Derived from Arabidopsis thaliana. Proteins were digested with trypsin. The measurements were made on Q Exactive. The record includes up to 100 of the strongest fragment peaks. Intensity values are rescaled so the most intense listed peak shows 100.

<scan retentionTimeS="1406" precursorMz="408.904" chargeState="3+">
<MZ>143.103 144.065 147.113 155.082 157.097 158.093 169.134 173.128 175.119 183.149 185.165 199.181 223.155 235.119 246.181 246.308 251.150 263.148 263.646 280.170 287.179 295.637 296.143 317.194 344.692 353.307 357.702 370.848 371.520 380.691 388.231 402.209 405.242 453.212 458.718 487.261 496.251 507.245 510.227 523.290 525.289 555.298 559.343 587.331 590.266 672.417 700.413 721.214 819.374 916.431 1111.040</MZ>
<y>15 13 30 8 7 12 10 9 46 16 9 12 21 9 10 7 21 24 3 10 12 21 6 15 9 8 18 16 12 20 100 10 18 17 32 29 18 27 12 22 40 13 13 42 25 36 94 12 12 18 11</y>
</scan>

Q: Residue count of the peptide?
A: 11 residues in total.

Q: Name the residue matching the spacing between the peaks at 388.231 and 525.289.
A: Spacing 137.058 -> histidine (H), residue mass 137.059.

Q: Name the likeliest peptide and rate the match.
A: FSRPVLHAAAR - 99%

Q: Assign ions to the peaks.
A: y1 +R (175.119); y3 +AA (317.194); y4 +A (388.231); y5 +H (525.289); y5(2+) (263.148); b5 (587.331); b6 +L (700.413); y1-NH3 (158.093); a6 (672.417)